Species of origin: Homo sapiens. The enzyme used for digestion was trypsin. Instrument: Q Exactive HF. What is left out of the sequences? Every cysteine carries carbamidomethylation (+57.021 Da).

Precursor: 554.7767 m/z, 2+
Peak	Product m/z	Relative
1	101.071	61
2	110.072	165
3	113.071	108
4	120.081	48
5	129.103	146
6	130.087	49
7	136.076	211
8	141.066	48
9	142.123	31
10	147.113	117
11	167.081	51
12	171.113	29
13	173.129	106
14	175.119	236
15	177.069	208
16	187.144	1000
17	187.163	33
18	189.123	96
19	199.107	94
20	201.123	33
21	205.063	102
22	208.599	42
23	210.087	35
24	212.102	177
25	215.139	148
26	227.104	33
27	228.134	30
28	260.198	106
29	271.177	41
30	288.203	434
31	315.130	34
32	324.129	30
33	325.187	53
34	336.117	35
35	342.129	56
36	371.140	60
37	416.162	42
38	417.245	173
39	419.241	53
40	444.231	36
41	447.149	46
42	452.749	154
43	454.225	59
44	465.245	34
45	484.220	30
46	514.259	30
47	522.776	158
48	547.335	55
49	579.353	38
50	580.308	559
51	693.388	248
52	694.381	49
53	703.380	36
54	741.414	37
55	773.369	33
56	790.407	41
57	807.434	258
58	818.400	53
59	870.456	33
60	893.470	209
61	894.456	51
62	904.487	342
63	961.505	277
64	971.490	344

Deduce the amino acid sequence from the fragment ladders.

The precursor at m/z 554.7767 with charge 2+ has a neutral mass of 1107.539 Da.

In the y series, reading runs from the C-terminus and begins at water plus a proton (19.018):
y1 175.119: +156.101 = R
y2 288.203: +113.084 = L/I
y3 417.245: +129.042 = E
y4 580.308: +163.063 = Y
y5 693.388: +113.080 = L/I
y6 807.434: +114.046 = N
y7 904.487: +97.053 = P
y8 961.505: +57.018 = G
Between the last y ion and the whole peptide (MH+): 147.04 = M(+15.99)

b series, read from the N-terminus, starting from a proton (1.007):
b2 205.063: +204.056 = a gap that fits G + M(+15.99) (order open)
b4 416.162: +211.099 = a gap that fits N + P (order open)

Calculated mass 1107.538 Da; matched peptide M[Oxidation]GPNIYELR. The masses do not tell L from I, so that choice is not read from the ladders.

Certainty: 0.99
Ions assigned: 580.308 (y4) | 288.203 (y2) | 904.487 (y7) | 961.505 (y8) | 807.434 (y6) | 693.388 (y5) | 175.119 (y1) | 136.076 (immonium Y) | 177.069 (a2) | 212.102 (PN internal) | 417.245 (y3) | 522.776 (prec-CH4SO++) | 452.749 (y7++) | 205.063 (b2) | 325.187 (PNI internal) | 141.066 (b2-CH4SO) | 416.162 (b4) | 790.407 (y6-NH3) | 271.177 (y2-NH3) | 444.231 (y7-NH3++) | 465.245 (b5-CH4SO) | 228.134 (NI internal)